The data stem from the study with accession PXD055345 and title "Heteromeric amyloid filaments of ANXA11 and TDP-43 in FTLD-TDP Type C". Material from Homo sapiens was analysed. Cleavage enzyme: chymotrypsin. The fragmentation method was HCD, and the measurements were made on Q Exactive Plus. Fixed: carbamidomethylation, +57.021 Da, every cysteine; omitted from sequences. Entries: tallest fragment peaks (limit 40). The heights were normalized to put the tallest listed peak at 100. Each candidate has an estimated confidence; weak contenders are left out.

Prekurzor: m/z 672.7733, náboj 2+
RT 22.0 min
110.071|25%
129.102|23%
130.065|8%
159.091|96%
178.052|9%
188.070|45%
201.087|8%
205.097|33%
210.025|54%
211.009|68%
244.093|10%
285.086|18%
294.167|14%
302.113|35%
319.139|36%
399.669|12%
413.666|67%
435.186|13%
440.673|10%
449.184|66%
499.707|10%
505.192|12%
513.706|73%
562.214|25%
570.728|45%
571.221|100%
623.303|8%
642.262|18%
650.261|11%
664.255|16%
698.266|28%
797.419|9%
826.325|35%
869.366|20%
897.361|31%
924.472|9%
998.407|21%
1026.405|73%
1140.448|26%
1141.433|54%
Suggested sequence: HRDCEQAENW
Est. probability: 99%
Mods: only the fixed ones | Formula: C54H77N19O20S | Monoisotopic mass: 1343.5313 Da | Backbone bonds with an ion: 6 of 9
Fragment ions: 159.09 = Imm-W | 1026.41 = b8 | 513.71 = b8²⁺ | 413.67 = b6²⁺ | 449.18 = b7²⁺ | 570.73 = b9²⁺ | 319.14 = y2 | 302.11 = y2-NH3 | 826.33 = b6 | 205.10 = y1 | 897.36 = b7 | 698.27 = b5 | 1140.45 = b9 | 110.07 = Imm-H | 562.21 = b9-NH3²⁺ | 998.41 = a8 | 869.37 = a7 | 664.26 = p-NH3²⁺ | 294.17 = b2 | 505.19 = b8-NH3²⁺ | 244.09 = internal-EN | 440.67 = b7-NH3²⁺ | 201.09 = internal-AE